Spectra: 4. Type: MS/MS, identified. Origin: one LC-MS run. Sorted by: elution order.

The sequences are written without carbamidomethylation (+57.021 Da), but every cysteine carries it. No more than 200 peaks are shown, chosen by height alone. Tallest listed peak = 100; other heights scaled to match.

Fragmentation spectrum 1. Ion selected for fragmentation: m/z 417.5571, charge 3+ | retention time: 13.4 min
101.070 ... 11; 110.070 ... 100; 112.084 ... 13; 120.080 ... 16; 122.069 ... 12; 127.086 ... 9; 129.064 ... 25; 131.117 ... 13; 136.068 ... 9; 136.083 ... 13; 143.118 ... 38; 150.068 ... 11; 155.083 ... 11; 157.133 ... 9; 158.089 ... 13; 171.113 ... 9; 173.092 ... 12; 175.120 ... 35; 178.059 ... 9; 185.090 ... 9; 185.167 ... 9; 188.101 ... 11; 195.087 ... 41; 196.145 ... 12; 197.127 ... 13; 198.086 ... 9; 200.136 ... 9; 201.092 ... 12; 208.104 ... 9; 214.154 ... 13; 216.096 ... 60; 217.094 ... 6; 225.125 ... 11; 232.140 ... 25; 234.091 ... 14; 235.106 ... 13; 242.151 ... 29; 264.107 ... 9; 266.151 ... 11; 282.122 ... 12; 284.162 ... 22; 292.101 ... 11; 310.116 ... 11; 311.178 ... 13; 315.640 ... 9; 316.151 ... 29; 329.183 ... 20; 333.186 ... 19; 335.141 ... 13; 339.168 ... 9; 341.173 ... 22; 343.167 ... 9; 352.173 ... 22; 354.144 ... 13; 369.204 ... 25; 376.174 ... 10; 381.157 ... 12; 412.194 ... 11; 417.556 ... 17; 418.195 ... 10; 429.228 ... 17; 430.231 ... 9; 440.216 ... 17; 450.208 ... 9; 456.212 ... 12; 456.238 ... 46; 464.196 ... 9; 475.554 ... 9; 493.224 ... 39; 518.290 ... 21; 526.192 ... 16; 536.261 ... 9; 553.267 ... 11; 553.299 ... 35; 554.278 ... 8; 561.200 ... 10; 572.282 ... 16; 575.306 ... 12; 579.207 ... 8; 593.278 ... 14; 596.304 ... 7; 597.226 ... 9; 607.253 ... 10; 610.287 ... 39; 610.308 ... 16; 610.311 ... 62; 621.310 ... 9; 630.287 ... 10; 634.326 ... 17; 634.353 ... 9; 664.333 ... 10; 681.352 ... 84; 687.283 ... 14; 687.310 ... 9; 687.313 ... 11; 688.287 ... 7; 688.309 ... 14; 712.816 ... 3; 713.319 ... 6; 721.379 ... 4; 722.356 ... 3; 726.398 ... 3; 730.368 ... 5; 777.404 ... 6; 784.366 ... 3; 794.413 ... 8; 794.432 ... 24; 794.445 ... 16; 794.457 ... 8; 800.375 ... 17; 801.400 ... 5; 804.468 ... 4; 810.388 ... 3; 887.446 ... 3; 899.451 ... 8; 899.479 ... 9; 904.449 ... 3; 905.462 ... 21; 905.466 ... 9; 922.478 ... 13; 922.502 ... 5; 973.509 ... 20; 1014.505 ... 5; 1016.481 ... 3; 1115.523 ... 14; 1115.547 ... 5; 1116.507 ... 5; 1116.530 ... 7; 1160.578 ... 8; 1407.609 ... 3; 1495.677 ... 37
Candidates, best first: {"TNLQIAGPSHGR": 0.99}
Mods: none
Marked peaks: 175.120 (y1), 232.140 (y2), 369.204 (y3), 456.238 (y4), 553.299 (y5), 610.308 (y6), 681.352 (y7), 341.173 (y7^2), 794.432 (y8), 922.478 (y9), 518.290 (y10^2), 575.306 (y11^2), 216.096 (b2), 329.183 (b3), 158.089 (y1-NH3), 352.173 (y3-NH3), 536.261 (y5-NH3), 593.278 (y6-NH3), 664.333 (y7-NH3), 904.449 (y9-H2O), 905.462 (y9-NH3), 198.086 (b2-H2O), 311.178 (b3-H2O), 440.216 (b4-NH3), 777.404 (b8-H2O), 188.101 (a2), 417.556 (parent^3), 242.151 (internal-IAG), 264.107 (internal-SHG-H2O), 282.122 (internal-SHG), 101.070 (imm Q), 110.070 (imm H), 112.084 (imm R-NH3)

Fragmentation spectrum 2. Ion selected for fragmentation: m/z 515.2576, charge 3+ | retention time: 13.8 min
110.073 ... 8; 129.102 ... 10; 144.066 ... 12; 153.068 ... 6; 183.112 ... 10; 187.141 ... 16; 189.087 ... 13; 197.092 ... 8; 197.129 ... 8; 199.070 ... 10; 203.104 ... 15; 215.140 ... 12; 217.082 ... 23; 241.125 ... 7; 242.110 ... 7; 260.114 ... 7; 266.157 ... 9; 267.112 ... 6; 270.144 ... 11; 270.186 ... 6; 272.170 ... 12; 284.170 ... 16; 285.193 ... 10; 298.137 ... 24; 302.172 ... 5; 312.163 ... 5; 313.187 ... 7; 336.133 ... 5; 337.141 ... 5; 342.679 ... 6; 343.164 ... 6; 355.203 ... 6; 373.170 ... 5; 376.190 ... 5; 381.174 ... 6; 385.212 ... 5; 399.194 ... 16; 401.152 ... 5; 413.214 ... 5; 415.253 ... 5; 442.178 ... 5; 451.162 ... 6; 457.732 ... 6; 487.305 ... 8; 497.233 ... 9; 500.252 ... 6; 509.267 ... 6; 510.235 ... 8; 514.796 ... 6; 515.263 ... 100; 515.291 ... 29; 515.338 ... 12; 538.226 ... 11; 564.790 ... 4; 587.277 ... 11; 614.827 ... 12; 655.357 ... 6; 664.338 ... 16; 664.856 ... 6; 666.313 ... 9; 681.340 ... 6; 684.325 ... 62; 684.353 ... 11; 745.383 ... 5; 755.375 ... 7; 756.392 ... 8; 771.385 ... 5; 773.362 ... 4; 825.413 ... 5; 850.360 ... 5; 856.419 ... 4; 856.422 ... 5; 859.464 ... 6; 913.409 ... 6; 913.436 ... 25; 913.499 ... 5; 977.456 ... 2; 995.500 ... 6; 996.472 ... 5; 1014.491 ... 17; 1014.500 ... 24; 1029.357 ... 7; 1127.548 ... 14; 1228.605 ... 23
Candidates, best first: {"DTVTLTGTAPSSEHK": 0.99}
Mods: none
Marked peaks: 284.170 (y2), 413.214 (y3), 500.252 (y4), 587.277 (y5), 684.325 (y6), 342.679 (y6^2), 755.375 (y7), 856.419 (y8), 913.436 (y9), 1014.491 (y10), 1127.548 (y11), 1228.605 (y12), 614.827 (y12^2), 664.338 (y13^2), 217.082 (b2), 129.102 (y1-H2O), 266.157 (y2-H2O), 242.110 (y4-NH3^2), 666.313 (y6-H2O), 996.472 (y10-H2O), 655.357 (y13-H2O^2), 199.070 (b2-H2O), 298.137 (b3-H2O), 399.194 (b4-H2O), 771.385 (b8-H2O), 189.087 (a2), 509.267 (parent-H2O^3), 515.263 (parent^3), 187.141 (internal-TL-CO), 197.129 (internal-TL-H2O), 215.140 (internal-TL), 267.112 (internal-EH), 270.144 (internal-TAP), 302.172 (internal-TVT), 343.164 (internal-APSS), 415.253 (internal-TVTL), 538.226 (internal-PSSEH), 110.073 (imm H)

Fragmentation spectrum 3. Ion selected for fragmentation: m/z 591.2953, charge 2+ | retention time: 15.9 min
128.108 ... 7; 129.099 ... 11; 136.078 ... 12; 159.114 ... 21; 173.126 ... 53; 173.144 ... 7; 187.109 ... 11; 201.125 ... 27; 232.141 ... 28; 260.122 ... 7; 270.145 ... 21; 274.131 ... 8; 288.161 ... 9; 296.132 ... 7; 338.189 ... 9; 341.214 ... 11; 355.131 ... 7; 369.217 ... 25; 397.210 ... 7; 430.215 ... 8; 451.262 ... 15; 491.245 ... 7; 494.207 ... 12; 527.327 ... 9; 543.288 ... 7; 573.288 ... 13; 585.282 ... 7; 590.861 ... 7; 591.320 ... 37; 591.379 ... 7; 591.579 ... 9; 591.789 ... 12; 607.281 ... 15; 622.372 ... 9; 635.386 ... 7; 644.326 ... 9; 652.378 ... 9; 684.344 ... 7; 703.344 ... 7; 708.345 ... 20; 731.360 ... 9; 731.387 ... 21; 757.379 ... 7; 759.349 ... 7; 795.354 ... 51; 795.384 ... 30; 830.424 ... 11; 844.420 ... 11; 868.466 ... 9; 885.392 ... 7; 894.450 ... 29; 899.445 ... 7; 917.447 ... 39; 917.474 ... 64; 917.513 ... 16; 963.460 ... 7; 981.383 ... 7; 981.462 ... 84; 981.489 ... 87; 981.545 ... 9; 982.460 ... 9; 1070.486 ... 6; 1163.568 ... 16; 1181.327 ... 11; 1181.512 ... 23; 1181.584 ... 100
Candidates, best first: {"TVSVSTLM[Oxidation]DGR": 0.99}
Mods: oxidation on M8
Marked peaks: 232.141 (y2), 494.207 (y4), 607.281 (y5), 708.345 (y6), 795.354 (y7), 894.450 (y8), 981.462 (y9), 491.245 (y9^2), 201.125 (b2), 288.161 (b3), 430.215 (y4-CH4SO), 543.288 (y5-CH4SO), 917.474 (y9-CH4SO), 963.460 (y9-H2O), 270.145 (b3-H2O), 369.217 (b4-H2O), 173.126 (a2), 1181.584 (parent), 982.460 (y9+i)

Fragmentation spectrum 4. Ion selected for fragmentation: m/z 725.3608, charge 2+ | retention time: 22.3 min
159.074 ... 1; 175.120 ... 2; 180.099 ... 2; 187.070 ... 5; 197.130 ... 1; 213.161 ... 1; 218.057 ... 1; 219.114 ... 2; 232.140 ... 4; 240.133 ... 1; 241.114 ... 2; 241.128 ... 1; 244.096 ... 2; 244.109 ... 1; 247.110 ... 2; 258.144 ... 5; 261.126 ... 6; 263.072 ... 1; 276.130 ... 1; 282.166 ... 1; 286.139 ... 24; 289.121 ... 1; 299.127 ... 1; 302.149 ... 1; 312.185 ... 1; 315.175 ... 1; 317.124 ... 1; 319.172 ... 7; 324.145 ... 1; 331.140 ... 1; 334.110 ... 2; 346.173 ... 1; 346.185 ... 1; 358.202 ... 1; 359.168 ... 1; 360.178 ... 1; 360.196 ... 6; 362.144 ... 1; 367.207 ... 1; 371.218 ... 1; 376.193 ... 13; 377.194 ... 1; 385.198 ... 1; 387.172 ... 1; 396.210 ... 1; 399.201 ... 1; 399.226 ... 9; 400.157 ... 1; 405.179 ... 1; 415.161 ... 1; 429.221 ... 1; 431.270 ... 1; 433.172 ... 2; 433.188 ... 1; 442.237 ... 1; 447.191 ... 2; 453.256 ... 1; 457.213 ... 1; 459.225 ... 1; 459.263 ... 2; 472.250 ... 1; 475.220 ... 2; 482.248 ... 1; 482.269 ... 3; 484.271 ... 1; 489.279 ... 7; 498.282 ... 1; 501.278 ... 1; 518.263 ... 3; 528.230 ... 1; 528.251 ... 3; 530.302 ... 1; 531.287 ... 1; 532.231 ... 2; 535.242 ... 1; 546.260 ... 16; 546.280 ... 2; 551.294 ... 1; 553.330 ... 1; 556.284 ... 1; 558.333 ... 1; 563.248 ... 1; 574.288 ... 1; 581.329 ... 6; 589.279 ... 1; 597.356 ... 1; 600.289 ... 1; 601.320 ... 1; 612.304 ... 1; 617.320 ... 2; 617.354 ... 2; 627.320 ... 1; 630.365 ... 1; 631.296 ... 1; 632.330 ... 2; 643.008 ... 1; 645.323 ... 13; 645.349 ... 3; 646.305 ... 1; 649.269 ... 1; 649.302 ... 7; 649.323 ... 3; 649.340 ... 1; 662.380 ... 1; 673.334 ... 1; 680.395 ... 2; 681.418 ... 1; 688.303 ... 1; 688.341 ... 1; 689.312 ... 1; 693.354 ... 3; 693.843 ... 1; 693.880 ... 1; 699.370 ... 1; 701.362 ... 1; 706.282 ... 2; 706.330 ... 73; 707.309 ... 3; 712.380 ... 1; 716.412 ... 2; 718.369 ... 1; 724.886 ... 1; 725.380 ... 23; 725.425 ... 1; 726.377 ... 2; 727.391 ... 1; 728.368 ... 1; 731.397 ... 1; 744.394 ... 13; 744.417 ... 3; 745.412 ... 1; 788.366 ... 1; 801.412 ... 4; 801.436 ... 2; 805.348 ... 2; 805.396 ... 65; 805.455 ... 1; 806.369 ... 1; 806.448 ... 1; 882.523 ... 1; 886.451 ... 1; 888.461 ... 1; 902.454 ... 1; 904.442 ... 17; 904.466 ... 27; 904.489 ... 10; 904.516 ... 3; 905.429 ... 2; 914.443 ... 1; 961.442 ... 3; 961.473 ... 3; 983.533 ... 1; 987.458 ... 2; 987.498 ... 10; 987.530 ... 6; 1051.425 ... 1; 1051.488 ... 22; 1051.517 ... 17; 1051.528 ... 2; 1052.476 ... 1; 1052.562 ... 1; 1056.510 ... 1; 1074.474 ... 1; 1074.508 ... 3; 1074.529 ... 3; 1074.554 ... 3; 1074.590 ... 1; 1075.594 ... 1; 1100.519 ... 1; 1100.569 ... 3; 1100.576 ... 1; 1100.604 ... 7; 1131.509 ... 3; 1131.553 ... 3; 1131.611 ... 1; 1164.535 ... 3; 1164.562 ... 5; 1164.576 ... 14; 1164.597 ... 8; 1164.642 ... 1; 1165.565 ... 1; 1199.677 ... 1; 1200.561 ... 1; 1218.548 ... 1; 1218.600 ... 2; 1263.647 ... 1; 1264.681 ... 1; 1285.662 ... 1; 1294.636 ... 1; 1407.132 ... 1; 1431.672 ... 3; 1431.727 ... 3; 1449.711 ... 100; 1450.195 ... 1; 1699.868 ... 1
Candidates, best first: {"DAVLM[Oxidation]VVGCLGSGR": 0.99}
Mods: oxidation on M5
Marked peaks: 175.120 (y1), 232.140 (y2), 319.172 (y3), 376.193 (y4), 489.279 (y5), 649.302 (y6), 706.330 (y7), 805.396 (y8), 904.466 (y9), 1051.488 (y10), 1164.576 (y11), 1263.647 (y12), 632.330 (y12^2), 187.070 (b2), 286.139 (b3), 399.226 (b4), 546.260 (b5), 645.323 (b6), 744.394 (b7), 801.412 (b8), 961.442 (b9), 1074.529 (b10), 1131.553 (b11), 1218.600 (b12), 302.149 (y3-NH3), 359.168 (y4-NH3), 472.250 (y5-NH3), 631.296 (y6-H2O), 688.303 (y7-H2O), 689.312 (y7-NH3), 788.366 (y8-NH3), 886.451 (y9-H2O), 987.498 (y10-CH4SO), 1100.576 (y11-CH4SO), 574.288 (y11-NH3^2), 528.251 (b5-H2O), 581.329 (b6-CH4SO), 627.320 (b6-H2O), 680.395 (b7-CH4SO), 1056.510 (b10-H2O), 1200.561 (b12-H2O), 159.074 (a2), 258.144 (a3), 518.263 (a5), 693.354 (parent-CH4SO^2), 1449.711 (parent), 213.161 (internal-VL), 218.057 (internal-GC), 219.114 (internal-M[Oxidation]V-CO), 247.110 (internal-M[Oxidation]V), 261.126 (internal-LM[Oxidation]), 317.124 (internal-VGC), 331.140 (internal-GCL), 346.185 (internal-M[Oxidation]VV), 360.196 (internal-VLM[Oxidation]), 459.263 (internal-VLM[Oxidation]V), 377.194 (y4+i), 1052.476 (y10+i), 1165.565 (y11+i)
Probable co-eluting peptide: GFAVTELTVGEAVR, charge 2, m/z 724.89; its peaks: 276.130 (b3), 531.287 (y5), 718.369 (b7), 731.397 (y7), 1074.590 (y10)

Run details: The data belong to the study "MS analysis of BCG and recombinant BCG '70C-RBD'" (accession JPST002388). Conditions of this sample: organism: Mycobacterium bovis BCG; medium: Sauton medium; extract: SDS-PAGE gel band, in-gel trypsin digest. Digestion was done with trypsin. Spectrometer: TripleTOF 5600.